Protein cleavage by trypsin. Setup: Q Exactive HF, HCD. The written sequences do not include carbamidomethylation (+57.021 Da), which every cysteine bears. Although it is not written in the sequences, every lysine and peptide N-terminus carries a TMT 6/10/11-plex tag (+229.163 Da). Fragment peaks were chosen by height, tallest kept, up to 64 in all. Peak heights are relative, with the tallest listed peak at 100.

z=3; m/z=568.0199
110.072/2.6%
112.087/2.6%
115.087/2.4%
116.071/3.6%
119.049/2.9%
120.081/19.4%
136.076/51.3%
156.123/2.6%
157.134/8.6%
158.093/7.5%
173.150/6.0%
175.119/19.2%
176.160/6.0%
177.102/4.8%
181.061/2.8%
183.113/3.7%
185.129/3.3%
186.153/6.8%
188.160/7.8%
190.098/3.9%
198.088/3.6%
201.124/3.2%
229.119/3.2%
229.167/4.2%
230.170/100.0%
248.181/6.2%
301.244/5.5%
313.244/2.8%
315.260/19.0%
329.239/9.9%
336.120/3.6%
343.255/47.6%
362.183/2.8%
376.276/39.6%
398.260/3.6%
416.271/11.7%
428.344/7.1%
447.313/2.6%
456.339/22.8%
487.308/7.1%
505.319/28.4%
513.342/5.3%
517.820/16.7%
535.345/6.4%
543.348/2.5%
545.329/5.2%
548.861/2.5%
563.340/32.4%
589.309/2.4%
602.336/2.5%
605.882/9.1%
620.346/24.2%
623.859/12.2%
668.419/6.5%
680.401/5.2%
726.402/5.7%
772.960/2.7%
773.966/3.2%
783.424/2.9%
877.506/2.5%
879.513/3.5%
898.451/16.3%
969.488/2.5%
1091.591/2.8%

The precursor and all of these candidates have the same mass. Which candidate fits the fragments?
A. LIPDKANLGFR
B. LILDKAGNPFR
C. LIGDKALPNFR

Answer: A
b and y ions matched in the spectrum: 10 for A, 5 for B and 5 for C.

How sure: very high, 99%
Interpreted peaks: immonium R-NH3 112.087, immonium F 120.081, y1-NH3 158.093, y1 175.119, cleaved tag 230.170, a1 315.260, b1 343.255, y3-NH3 362.183, a2 428.344, b2 456.339, b5++ 513.342, y7++ 517.820, internal KAN 543.348, b6++ 548.861, y5-NH3 589.309, b7++ 605.882, y9++ 623.859, b4 668.419, y10++ 680.401